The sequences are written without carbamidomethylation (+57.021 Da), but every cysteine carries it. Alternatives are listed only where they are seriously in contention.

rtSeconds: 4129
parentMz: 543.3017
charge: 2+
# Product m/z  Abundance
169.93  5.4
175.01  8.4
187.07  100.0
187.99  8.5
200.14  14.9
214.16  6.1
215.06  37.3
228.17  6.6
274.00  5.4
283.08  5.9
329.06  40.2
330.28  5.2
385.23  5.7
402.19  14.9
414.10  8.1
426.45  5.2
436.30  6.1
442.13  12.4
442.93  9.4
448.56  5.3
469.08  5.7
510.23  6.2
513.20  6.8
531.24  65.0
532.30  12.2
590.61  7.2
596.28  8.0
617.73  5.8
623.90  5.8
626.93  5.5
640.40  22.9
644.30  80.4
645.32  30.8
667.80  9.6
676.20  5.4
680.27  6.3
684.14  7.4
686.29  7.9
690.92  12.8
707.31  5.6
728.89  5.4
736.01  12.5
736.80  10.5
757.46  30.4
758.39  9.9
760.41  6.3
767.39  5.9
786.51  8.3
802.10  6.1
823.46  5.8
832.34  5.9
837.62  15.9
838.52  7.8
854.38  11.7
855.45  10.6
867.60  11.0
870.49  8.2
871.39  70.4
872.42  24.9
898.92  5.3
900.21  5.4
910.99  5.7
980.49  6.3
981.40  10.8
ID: DVNLLEQVR
Probability: 0.99
Also possible: none in contention
Mods: none
Elemental formula: C46H80N14O16
Theoretical neutral mass: 1084.5877 Da
Share of listed intensity explained: 62%
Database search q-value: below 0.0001
Protein match: Phenylalanine--tRNA ligase alpha subunit (pheS, D6GSI9)
Residues: 21-29
Fragment ions:
ion	m/z
y1	175.01
a2	187.07
b2	215.06
y2	274.00
b3	329.06
y3-NH3	385.23
y3	402.19
y7(2+)	436.30
b4	442.13
y4-H2O	513.20
y4	531.24
y4 isotope	532.30
y5	644.30
y5 isotope	645.32
y6	757.46
y6 isotope	758.39
y7-NH3	854.38
y7	871.39
y7 isotope	872.42

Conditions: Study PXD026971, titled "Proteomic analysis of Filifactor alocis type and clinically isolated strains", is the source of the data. Source species: Filifactor alocis. Experimental condition: material: cells; medium: fastidious anaerobe agar; time: 3 days; extract: tryptic digest (PreOmics iST). The digestion used trypsin. MS instrument: Orbitrap Fusion | fragmentation: HCD. Low-resolution MS/MS; allow 0.5 m/z on fragment masses.